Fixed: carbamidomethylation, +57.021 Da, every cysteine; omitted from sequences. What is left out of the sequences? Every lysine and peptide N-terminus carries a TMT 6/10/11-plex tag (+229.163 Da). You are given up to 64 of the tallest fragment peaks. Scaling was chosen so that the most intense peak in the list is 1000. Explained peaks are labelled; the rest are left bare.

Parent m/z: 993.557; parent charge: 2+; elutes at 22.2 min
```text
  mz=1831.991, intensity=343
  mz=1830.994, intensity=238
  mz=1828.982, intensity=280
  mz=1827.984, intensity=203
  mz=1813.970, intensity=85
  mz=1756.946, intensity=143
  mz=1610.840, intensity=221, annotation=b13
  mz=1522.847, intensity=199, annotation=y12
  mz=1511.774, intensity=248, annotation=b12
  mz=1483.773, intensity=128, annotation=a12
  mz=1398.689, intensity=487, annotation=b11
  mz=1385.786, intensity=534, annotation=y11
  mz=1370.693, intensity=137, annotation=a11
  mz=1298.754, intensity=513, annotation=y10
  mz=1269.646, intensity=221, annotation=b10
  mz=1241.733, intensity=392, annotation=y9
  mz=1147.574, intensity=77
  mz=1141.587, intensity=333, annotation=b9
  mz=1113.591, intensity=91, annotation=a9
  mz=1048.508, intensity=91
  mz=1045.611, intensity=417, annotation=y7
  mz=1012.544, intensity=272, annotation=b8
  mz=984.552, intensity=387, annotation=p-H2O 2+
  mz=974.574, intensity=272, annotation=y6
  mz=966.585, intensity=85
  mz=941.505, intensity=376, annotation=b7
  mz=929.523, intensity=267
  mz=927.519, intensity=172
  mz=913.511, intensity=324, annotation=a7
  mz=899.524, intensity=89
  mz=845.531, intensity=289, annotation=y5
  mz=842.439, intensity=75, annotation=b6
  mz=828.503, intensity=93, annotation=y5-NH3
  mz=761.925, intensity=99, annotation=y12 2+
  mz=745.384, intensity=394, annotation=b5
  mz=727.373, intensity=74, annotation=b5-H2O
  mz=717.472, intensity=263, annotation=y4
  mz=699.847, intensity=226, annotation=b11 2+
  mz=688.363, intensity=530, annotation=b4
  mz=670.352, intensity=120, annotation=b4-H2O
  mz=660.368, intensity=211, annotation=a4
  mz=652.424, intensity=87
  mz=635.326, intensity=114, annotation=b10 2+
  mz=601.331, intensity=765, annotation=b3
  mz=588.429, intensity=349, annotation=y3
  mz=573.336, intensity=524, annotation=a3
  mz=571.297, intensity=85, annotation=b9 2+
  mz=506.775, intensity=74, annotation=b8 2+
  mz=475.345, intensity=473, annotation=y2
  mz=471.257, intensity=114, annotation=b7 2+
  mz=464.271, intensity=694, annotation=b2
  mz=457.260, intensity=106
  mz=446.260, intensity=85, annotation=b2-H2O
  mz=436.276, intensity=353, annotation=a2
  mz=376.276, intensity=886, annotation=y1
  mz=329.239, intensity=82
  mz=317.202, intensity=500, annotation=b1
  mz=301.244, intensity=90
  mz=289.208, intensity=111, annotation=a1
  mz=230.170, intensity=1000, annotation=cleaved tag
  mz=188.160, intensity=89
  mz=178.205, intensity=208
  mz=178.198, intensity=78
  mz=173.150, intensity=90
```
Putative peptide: SFHSGPVAEQEIVK 99%
Calculated monoisotopic mass: 1985.0988 Da; Matched intensity: 83%; Cleavages seen: 13 of 13; Source protein: Indolethylamine N-methyltransferase (Inmt, P40936); Protein's organism: Mus musculus; Precursor neutral mass: 1985.099 Da; Residues the ladder does not order: none

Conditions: Origin (species): Mus musculus. The sample: run type: fraction series; material: liver; genotype: Hlcs floxed; time: 24 h fasted; tmt mix: eGFP-injected control and iCre-injected Hlcs liver knockout; fraction: 1. The protease used was trypsin. Mass spectrometer Orbitrap Fusion Lumos, fragmentation HCD.